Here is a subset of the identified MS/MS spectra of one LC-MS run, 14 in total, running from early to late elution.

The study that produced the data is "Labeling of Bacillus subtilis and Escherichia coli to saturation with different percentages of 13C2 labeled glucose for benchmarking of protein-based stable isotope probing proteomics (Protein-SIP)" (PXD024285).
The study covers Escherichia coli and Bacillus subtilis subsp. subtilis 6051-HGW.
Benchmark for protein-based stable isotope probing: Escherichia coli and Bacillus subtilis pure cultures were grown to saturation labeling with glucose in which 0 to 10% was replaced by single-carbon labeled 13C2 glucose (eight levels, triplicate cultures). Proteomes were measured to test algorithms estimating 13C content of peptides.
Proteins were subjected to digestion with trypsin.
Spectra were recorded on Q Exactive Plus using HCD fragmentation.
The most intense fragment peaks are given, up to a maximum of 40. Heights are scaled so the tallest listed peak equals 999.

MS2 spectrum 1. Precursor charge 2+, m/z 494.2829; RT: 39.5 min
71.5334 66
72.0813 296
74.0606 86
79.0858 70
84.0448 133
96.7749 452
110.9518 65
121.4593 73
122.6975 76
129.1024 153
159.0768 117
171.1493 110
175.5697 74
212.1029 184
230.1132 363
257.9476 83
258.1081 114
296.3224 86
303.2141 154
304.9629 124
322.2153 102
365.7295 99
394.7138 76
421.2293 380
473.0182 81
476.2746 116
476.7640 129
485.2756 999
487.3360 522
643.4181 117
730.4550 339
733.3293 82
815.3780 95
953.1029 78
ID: QESGVALRK [0.99]
Monoisotopic mass: 986.5509 Da; Bond coverage: 5 of 8; Species: Escherichia coli
Explained peaks:
* 303.2141 = y2
* 487.3360 = y4
* 643.4181 = y6
* 322.2153 = y6++
* 730.4550 = y7
* 365.7295 = y7++
* 258.1081 = b2
* 421.2293 = b8++
* 129.1024 = y1-H2O
* 230.1132 = a2
* 485.2756 = parent-H2O++
* 72.0813 = imm V
* 84.0448 = imm E-H2O

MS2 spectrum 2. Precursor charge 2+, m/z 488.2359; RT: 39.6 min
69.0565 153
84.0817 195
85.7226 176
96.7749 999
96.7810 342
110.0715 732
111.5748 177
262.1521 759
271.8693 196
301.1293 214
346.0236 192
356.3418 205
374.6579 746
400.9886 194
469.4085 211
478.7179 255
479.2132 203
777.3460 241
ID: HYQGIDSR [0.90]
Monoisotopic mass: 974.4570 Da; Bond coverage: 2 of 7; Species: Escherichia coli
Explained peaks:
* 262.1521 = y2
* 301.1293 = b2
* 110.0715 = imm H

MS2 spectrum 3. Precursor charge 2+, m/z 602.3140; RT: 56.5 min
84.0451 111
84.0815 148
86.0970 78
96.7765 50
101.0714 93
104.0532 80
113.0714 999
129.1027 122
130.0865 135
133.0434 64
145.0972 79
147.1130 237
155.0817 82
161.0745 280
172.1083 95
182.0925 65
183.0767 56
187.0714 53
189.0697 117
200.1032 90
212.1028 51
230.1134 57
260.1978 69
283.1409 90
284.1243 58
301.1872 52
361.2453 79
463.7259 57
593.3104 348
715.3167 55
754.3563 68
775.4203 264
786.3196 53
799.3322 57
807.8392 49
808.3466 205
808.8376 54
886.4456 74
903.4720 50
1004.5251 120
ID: QATQGDELTIK [0.99]
Monoisotopic mass: 1202.6143 Da; Bond coverage: 6 of 10; Species: Escherichia coli
Explained peaks:
* 147.1130 = y1
* 260.1978 = y2
* 361.2453 = y3
* 775.4203 = y7
* 903.4720 = y8
* 1004.5251 = y9
* 200.1032 = b2
* 129.1027 = y1-H2O
* 130.0865 = y1-NH3
* 886.4456 = y8-NH3
* 182.0925 = b2-H2O
* 183.0767 = b2-NH3
* 283.1409 = b3-H2O
* 284.1243 = b3-NH3
* 101.0714 = a1
* 172.1083 = a2
* 593.3104 = parent-H2O++
* 212.1028 = internal TQ-H2O
* 230.1134 = internal TQ
* 84.0451 = imm E-H2O
* 84.0815 = imm K-NH3
* 86.0970 = imm L/I

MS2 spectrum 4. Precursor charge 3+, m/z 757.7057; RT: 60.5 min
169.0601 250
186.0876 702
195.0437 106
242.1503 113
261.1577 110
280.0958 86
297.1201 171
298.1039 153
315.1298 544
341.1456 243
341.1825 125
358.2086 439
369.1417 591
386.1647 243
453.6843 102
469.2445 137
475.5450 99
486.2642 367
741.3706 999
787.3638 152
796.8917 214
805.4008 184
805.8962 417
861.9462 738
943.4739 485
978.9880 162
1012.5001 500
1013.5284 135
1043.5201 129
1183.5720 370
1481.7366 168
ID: ANEAYLQGQLGNPKGEDQPNK [0.99]
Monoisotopic mass: 2270.0927 Da; Bond coverage: 12 of 20; Species: Escherichia coli
Explained peaks:
* 261.1577 = y2
* 358.2086 = y3
* 486.2642 = y4
* 787.3638 = y7
* 1012.5001 = y9
* 1183.5720 = y11
* 1481.7366 = y14
* 741.3706 = y14++
* 805.4008 = y15++
* 861.9462 = y16++
* 943.4739 = y17++
* 978.9880 = y18++
* 1043.5201 = y19++
* 186.0876 = b2
* 315.1298 = b3
* 386.1647 = b4
* 341.1825 = y3-NH3
* 469.2445 = y4-NH3
* 796.8917 = y15-NH3++
* 169.0601 = b2-NH3
* 297.1201 = b3-H2O
* 298.1039 = b3-NH3
* 369.1417 = b4-NH3
* 242.1503 = internal LQ
* 341.1456 = internal DQP

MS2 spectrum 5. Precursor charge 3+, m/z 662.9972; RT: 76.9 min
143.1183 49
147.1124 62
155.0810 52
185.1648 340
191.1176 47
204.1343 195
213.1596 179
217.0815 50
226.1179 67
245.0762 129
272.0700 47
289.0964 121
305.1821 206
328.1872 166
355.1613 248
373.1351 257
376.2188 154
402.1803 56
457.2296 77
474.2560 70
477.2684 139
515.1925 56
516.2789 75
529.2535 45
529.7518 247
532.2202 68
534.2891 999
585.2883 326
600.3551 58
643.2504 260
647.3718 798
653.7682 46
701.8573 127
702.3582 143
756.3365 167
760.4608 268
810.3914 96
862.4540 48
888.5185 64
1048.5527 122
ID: IVDEQPGAEC(cam)QLIGTATGK [0.99]
Monoisotopic mass: 1985.9728 Da; Bond coverage: 15 of 18; Species: Escherichia coli
Explained peaks:
* 147.1124 = y1
* 204.1343 = y2
* 305.1821 = y3
* 376.2188 = y4
* 477.2684 = y5
* 534.2891 = y6
* 647.3718 = y7
* 760.4608 = y8
* 888.5185 = y9
* 1048.5527 = y10
* 701.8573 = y14++
* 213.1596 = b2
* 328.1872 = b3
* 457.2296 = b4
* 585.2883 = b5
* 810.3914 = b8
* 516.2789 = y6-H2O
* 185.1648 = a2
* 155.0810 = internal PG
* 217.0815 = internal DE-CO
* 226.1179 = internal QP
* 245.0762 = internal DE
* 289.0964 = internal C(cam)Q
* 355.1613 = internal EQP
* 373.1351 = internal DEQ
* 402.1803 = internal C(cam)QL
* 515.1925 = internal PGAEC(cam)
* 643.2504 = internal PGAEC(cam)Q
* 702.3582 = y14++ isotope

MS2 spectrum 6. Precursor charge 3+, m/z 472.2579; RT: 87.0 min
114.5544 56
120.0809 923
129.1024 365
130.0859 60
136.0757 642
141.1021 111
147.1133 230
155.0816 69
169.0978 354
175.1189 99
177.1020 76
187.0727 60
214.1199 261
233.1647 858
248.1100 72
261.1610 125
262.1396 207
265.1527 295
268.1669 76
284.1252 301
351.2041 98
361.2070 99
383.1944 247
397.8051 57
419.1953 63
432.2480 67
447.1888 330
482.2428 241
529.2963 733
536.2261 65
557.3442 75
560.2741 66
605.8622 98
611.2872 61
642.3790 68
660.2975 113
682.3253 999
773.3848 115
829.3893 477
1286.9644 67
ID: GGVIPGEYIPAVDK [0.99]
Monoisotopic mass: 1413.7504 Da; Bond coverage: 7 of 13; Species: Escherichia coli
Explained peaks:
* 147.1133 = y1
* 262.1396 = y2
* 361.2070 = y3
* 432.2480 = y4
* 529.2963 = y5
* 265.1527 = y5++
* 642.3790 = y6
* 214.1199 = b3
* 773.3848 = b8
* 129.1024 = y1-H2O
* 130.0859 = y1-NH3
* 268.1669 = internal IPG
* 284.1252 = internal PGE
* 383.1944 = internal PAVD
* 447.1888 = internal PGEY
* 560.2741 = internal PGEYI
* 136.0757 = imm Y

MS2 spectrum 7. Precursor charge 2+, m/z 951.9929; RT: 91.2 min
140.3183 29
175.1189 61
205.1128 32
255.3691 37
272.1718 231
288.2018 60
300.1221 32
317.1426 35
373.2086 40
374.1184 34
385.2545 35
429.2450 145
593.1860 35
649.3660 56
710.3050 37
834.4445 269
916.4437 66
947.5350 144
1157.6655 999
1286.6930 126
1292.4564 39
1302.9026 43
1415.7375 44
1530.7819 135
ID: VATTDEEPILGQTYLPR [0.99]
Monoisotopic mass: 1901.9735 Da; Bond coverage: 10 of 16; Species: Escherichia coli
Explained peaks:
* 175.1189 = y1
* 272.1718 = y2
* 385.2545 = y3
* 649.3660 = y5
* 834.4445 = y7
* 947.5350 = y8
* 1157.6655 = y10
* 1286.6930 = y11
* 1415.7375 = y12
* 1530.7819 = y13
* 373.2086 = b4
* 374.1184 = internal DEE

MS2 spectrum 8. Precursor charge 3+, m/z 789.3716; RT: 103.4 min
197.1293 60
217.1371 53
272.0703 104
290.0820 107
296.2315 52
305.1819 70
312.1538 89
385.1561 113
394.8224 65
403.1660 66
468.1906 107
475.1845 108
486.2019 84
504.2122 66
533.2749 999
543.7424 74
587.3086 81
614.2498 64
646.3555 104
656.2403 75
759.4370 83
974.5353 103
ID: EC(cam)LTQPDFDNTANTLIPMGTK [0.90]
Monoisotopic mass: 2365.0930 Da; Bond coverage: 8 of 20; Species: Escherichia coli
Explained peaks:
* 305.1819 = y3
* 533.2749 = y5
* 646.3555 = y6
* 759.4370 = y7
* 974.5353 = y9
* 290.0820 = b2
* 403.1660 = b3
* 504.2122 = b4
* 272.0703 = b2-H2O
* 385.1561 = b3-H2O
* 486.2019 = b4-H2O
* 614.2498 = b5-H2O
* 475.1845 = internal PDFD

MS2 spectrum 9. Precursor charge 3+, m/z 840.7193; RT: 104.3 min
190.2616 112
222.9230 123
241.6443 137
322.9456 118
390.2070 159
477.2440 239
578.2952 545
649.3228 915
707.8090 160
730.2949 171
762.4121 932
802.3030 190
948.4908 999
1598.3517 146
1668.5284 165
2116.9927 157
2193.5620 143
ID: GAYEM(ox)AYSQQENALWLATSQSR [0.90]
Monoisotopic mass: 2519.1387 Da; Bond coverage: 7 of 21; Species: Escherichia coli
Explained peaks:
* 390.2070 = y3
* 477.2440 = y4
* 578.2952 = y5
* 649.3228 = y6
* 762.4121 = y7
* 948.4908 = y8
* 802.3030 = b7

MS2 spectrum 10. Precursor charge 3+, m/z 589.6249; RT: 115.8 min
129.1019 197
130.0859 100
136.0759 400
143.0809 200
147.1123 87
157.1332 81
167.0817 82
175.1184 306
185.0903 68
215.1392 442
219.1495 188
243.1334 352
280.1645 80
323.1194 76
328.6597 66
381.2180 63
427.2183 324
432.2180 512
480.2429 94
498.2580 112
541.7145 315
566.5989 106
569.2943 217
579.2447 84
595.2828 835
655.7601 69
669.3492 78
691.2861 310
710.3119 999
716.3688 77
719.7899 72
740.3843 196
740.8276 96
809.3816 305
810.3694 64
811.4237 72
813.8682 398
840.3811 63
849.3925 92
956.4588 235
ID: IEPSLEAAFVDYGAER [0.99]
Monoisotopic mass: 1765.8523 Da; Bond coverage: 10 of 15; Species: Escherichia coli
Explained peaks:
* 175.1184 = y1
* 432.2180 = y4
* 595.2828 = y5
* 710.3119 = y6
* 809.3816 = y7
* 956.4588 = y8
* 243.1334 = b2
* 427.2183 = b4
* 669.3492 = b6
* 740.3843 = b7
* 811.4237 = b8
* 215.1392 = a2
* 143.0809 = internal AA
* 498.2580 = internal PSLEA
* 569.2943 = internal PSLEAA
* 136.0759 = imm Y

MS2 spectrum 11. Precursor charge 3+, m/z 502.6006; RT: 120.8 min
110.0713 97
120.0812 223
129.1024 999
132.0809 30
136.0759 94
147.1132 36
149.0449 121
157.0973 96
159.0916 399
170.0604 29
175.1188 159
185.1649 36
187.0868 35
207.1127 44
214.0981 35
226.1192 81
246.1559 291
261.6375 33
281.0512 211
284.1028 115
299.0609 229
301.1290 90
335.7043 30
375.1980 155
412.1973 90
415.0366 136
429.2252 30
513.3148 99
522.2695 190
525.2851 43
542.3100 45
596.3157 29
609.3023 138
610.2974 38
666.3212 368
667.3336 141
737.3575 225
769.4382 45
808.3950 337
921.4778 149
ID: GVWNKLAAGSFEAR [0.99]
Monoisotopic mass: 1504.7787 Da; Bond coverage: 11 of 13; Species: Escherichia coli
Explained peaks:
* 175.1188 = y1
* 246.1559 = y2
* 375.1980 = y3
* 522.2695 = y4
* 261.6375 = y4++
* 609.3023 = y5
* 666.3212 = y6
* 737.3575 = y7
* 808.3950 = y8
* 921.4778 = y9
* 525.2851 = y10++
* 157.0973 = b2
* 769.4382 = b7
* 129.1024 = a2
* 301.1290 = internal WN
* 429.2252 = internal WNK
* 542.3100 = internal WNKL
* 120.0812 = imm F
* 159.0916 = imm W

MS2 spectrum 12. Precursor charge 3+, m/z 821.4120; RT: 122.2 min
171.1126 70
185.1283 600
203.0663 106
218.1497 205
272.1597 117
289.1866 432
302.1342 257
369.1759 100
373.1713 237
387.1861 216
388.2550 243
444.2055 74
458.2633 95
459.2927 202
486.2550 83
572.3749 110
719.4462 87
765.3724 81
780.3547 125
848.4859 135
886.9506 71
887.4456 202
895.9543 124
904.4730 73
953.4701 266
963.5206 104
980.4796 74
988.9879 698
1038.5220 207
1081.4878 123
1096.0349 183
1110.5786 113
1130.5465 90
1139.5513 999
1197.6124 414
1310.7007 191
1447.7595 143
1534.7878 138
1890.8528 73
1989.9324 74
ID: AISDVADQQSHLSFDEFLAVAAK [0.99]
Monoisotopic mass: 2461.2125 Da; Bond coverage: 19 of 22; Species: Escherichia coli
Explained peaks:
* 218.1497 = y2
* 289.1866 = y3
* 388.2550 = y4
* 459.2927 = y5
* 572.3749 = y6
* 719.4462 = y7
* 848.4859 = y8
* 963.5206 = y9
* 1110.5786 = y10
* 1197.6124 = y11
* 1310.7007 = y12
* 1447.7595 = y13
* 1534.7878 = y14
* 895.9543 = y16++
* 953.4701 = y17++
* 988.9879 = y18++
* 1038.5220 = y19++
* 1096.0349 = y20++
* 1139.5513 = y21++
* 185.1283 = b2
* 272.1597 = b3
* 387.1861 = b4
* 486.2550 = b5
* 1890.8528 = b17
* 886.9506 = y16-H2O++
* 887.4456 = y16-NH3++
* 980.4796 = y18-NH3++
* 1130.5465 = y21-H2O++
* 369.1759 = b4-H2O
* 458.2633 = a5
* 171.1126 = internal VA
* 203.0663 = internal SD
* 302.1342 = internal SDV
* 373.1713 = internal SDVA

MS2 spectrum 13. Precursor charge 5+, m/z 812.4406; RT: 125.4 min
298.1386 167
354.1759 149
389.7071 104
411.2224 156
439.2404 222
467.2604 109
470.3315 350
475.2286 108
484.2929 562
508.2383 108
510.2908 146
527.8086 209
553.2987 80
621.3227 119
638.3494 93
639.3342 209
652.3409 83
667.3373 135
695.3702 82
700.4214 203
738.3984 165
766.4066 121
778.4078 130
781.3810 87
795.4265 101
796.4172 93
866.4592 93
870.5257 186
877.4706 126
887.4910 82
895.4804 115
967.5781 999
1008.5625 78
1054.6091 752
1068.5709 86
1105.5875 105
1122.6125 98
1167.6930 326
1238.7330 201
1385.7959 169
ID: EVPEAIVGAGTVLNPQQLAEVTEAGAQFAISPGLTEPLLK [0.90]
Monoisotopic mass: 4057.1623 Da; Bond coverage: 12 of 39; Species: Escherichia coli
Explained peaks:
* 470.3315 = y4
* 700.4214 = y6
* 870.5257 = y8
* 967.5781 = y9
* 484.2929 = y9++
* 1054.6091 = y10
* 527.8086 = y10++
* 1167.6930 = y11
* 1238.7330 = y12
* 1385.7959 = y13
* 639.3342 = b6
* 738.3984 = b7
* 795.4265 = b8
* 866.4592 = b9
* 508.2383 = b5-H2O
* 621.3227 = b6-H2O
* 1105.5875 = b12-H2O
* 298.1386 = internal PEA
* 354.1759 = internal PQQ
* 411.2224 = internal PEAI
* 467.2604 = internal PQQL
* 510.2908 = internal PEAIV
* 667.3373 = internal PQQLAE

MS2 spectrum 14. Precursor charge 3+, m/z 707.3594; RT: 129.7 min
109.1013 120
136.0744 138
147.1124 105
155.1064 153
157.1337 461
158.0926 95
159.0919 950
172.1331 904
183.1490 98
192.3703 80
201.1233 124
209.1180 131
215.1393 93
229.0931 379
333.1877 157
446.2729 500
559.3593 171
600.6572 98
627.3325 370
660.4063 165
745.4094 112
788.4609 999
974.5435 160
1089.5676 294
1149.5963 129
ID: NNAGMVVTLMDWGATLLSAR [0.90]
Monoisotopic mass: 2119.0554 Da; Bond coverage: 8 of 19; Species: Escherichia coli
Explained peaks:
* 333.1877 = y3
* 446.2729 = y4
* 559.3593 = y5
* 660.4063 = y6
* 788.4609 = y8
* 974.5435 = y9
* 1089.5676 = y10
* 229.0931 = b2
* 158.0926 = y1-NH3
* 201.1233 = internal VT
* 215.1393 = internal TL
* 159.0919 = imm W